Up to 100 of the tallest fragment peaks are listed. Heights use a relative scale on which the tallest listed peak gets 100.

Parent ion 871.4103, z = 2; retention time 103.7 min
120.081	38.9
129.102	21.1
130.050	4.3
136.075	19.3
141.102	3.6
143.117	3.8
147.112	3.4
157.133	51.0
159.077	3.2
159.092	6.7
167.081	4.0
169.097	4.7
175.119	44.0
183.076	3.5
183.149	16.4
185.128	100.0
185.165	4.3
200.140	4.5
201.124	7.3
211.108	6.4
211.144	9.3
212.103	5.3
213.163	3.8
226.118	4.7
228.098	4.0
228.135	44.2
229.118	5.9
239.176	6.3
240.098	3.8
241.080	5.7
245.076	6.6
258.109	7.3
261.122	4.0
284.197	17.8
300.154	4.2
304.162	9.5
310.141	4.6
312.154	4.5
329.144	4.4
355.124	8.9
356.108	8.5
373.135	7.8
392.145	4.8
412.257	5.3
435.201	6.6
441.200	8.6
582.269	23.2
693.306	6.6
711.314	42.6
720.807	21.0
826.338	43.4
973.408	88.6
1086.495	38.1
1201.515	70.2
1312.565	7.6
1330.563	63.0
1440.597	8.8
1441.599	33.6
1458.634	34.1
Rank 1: ALVQEDIFDEFMER
Estimated confidence: 99%
Modified residues: none
Molecular formula: C77H116N18O26S
Calculated monoisotopic mass: 1740.8029 Da
Precursor error: +1.8 ppm
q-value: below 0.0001
Residues whose order the peaks leave open: A1-L2
Identified fragments: 120.08: F immonium, 157.13: a(2)+, 175.12: y(1)+, 185.13: b(2)+, 200.14: int(VQ-CO), 201.12: int(DI-CO), 228.14: int(VQ), 229.12: int(DI), 240.10: int(QE-H2O), 245.08: int(ED), 258.11: int(QE), 284.20: b(3)+, 304.16: y(2)+, 355.12: int(QED-H2O), 373.14: int(QED), 392.15: int(FDE), 412.26: b(4)+, 435.20: y(3)+, 582.27: y(4)+, 693.31: y(5)-H2O+, 711.31: y(5)+, 720.81: y(11)-H2O++, 826.34: y(6)+, 973.41: y(7)+, 1086.50: y(8)+, 1201.52: y(9)+, 1330.56: y(10)+, 1440.60: y(11)-H2O+, 1441.60: y(11)-NH3+, 1458.63: y(11)+

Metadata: The protease used was trypsin. Analysis was carried out on Q Exactive.